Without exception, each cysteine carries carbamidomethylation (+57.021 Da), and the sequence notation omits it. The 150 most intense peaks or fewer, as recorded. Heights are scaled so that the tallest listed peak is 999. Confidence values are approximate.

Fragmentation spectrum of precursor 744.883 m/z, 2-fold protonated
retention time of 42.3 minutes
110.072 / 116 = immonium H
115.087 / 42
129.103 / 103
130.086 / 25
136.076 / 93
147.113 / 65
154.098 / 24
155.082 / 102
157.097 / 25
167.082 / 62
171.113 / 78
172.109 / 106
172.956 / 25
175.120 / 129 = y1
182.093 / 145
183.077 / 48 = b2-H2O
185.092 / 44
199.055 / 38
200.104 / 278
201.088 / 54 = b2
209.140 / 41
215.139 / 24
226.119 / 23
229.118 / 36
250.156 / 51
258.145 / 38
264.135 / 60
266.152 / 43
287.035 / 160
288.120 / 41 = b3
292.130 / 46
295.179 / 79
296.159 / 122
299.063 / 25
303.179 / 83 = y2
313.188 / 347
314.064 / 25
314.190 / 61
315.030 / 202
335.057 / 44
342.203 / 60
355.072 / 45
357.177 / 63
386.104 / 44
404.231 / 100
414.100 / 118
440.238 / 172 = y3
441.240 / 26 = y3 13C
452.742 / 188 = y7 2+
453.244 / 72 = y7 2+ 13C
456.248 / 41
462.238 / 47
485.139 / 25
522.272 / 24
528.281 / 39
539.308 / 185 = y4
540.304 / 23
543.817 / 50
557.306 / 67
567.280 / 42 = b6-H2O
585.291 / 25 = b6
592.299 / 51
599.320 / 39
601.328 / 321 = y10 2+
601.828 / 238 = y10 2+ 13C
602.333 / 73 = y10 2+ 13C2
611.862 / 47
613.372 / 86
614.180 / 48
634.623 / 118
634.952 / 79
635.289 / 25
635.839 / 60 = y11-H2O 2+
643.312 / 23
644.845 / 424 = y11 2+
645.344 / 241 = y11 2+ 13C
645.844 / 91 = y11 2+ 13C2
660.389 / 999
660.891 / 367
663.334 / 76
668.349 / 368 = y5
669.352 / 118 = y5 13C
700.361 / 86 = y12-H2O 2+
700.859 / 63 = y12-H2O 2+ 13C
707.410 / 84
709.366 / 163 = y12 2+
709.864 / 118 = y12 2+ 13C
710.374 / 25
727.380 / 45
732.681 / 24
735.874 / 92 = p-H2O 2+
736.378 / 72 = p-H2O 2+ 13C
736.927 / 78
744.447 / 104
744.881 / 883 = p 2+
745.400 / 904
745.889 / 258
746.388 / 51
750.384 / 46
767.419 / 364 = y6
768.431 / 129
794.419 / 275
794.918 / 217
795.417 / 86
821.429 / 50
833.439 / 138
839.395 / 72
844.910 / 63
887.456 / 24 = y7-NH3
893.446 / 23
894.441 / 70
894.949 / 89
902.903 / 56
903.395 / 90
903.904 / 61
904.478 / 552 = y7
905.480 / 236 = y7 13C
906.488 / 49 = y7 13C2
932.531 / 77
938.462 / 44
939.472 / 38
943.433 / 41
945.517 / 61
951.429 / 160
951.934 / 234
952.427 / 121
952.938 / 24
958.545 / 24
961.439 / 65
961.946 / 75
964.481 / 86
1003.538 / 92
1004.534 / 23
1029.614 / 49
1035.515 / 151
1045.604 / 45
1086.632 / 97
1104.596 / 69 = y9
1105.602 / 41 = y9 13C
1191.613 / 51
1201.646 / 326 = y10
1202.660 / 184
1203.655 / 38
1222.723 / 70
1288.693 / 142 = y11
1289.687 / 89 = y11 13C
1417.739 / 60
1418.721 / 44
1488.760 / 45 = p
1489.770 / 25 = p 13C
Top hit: AESPTVHVEVHQR [0.99]
Elemental formula: C63H101N21O21
Monoisotopic mass: 1487.7481 Da
Matched intensity: 39%
Bonds covered: 11 of 12
Protein match: Pachytene checkpoint protein 2 homolog (TRIP13, Q15645)
Location: 16-28
Organism: Homo sapiens
Order not fixed by the main ion series: T5-V6

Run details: Sample source (organism): Homo sapiens. Note that fragmentation was by HCD.